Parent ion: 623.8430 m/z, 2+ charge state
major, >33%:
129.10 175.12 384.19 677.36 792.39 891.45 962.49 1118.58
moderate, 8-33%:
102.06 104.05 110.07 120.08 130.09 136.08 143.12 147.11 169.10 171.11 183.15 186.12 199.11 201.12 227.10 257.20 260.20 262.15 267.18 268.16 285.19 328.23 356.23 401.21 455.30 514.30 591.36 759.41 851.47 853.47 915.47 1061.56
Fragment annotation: 175.12 (y(1) +R), 401.21 (y(3) +PE), 514.30 (y(4) +L), 677.36 (y(5) +Y), 792.39 (y(6) +D), 891.45 (y(7) +V), 962.49 (y(8) +A), 1061.56 (y(9) +V), 1118.58 (y(10) +G), 186.12 (b(2) +KG), 285.19 (b(3) +V), 356.23 (b(4) +A), 455.30 (b(5) +V), 384.19 (y(3)-17), 169.10 (b(2)-17), 267.18 (b(3)-18), 268.16 (b(3)-17), 257.20 (a(3)), 328.23 (a(4)), 143.12 (internal VA-28), 171.11 (internal VA), 199.11 (internal PE-28), 227.10 (internal PE), 102.06 (E immonium), 136.08 (Y immonium)
Assignment: KGVAVDYLPER
Estimated confidence: 99%
Also possible: none close
Monoisotopic mass: 1245.6717 Da
Mass error: -0.2 ppm
Share of listed intensity explained: 69%
Protein: Prolyl 4-hydroxylase subunit alpha-1 (P4HA1, P13674)
Residues: 276-286
Species: Homo sapiens
Neutral mass: 1245.671 Da
Order not shown by the fragments: P9-E10

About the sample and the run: Species: Homo sapiens. Sample conditions: strain: SW480; material: cells; extract: cytoplasmic fraction; treatment: KP772; method: shotgun LC-MS/MS, Q Exactive. Cleavage enzyme: trypsin. Ion dissociation was performed by HCD.